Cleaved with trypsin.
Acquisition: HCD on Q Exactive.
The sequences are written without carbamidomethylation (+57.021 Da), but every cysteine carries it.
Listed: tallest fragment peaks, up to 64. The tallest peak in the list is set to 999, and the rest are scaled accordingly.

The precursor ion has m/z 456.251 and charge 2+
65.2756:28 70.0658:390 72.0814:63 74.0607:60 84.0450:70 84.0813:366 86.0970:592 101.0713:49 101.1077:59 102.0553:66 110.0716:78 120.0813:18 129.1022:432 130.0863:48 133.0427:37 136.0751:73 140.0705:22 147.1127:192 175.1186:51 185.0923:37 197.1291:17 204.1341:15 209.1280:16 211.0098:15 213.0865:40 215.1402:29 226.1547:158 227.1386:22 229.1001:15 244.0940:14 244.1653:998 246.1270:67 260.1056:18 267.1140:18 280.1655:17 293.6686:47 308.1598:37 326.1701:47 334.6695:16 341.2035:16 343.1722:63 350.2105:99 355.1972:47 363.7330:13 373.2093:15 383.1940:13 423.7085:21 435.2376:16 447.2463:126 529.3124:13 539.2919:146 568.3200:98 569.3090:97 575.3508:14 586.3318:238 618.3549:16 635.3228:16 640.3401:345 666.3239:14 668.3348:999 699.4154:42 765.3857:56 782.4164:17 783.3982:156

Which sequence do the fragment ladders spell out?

The precursor at m/z 456.251 with charge 2+ has a neutral mass of 910.487 Da.

y ladder as read from the C-terminus, with water plus a proton (19.018) as the base:
y1 147.1127: +128.0949 = K
y2 244.1653: +97.0526 = P
y3 373.2093: +129.0440 = E
y4 529.3124: +156.1031 = R
y5 586.3318: +57.0194 = G
y6 699.4154: +113.0836 = L/I
Remainder from the last y ion to MH+: 212.08 = a mass that would fit D + P

b series, read from the N-terminus, beginning at a proton (1.007):
b2 213.0865: +212.0792 = a mass that would fit D + P
b3 326.1701: +113.0836 = L/I
b4 383.1940: +57.0239 = G
b5 539.2919: +156.0979 = R
b6 668.3348: +129.0429 = E
b7 765.3857: +97.0509 = P
Last b -> MH+ - H2O (whole peptide): 128.10 = K

Together the steps give <212.0792>LGREPK, with each open stretch written as its mass. L is written for L/I.

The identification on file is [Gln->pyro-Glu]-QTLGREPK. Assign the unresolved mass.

- [Gln->pyro-Glu]-QT: calculated 212.080, observed 212.0792
Total: 910.487 Da calculated, 910.487 Da from the precursor.

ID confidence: near certain, 99%
Labelled peaks: Imm-P (70.0658), Imm-T (74.0607), a1 (84.0450), Imm-K-NH3 (84.0813), Imm-L/I (86.0970), Imm-Q (101.0713), Imm-K (101.1077), Imm-E (102.0553), y1-H2O (129.1022), y1-NH3 (130.0863), y1 (147.1127), a2 (185.0923), internal-TL-H2O (197.1291), b2 (213.0865), internal-TL (215.1402), y2-H2O (226.1547), y2-NH3 (227.1386), y2 (244.1653), y5++ (293.6686), b3-H2O (308.1598), b3 (326.1701), b6++ (334.6695), y6-H2O++ (341.2035), internal-GRE (343.1722), y6++ (350.2105), y3-H2O (355.1972), y3 (373.2093), b4 (383.1940), parent-H2O++ (447.2463), y4 (529.3124), b5 (539.2919), y5-H2O (568.3200), y5-NH3 (569.3090), y5 (586.3318), a6 (640.3401), b6 (668.3348), y6 (699.4154), b7 (765.3857)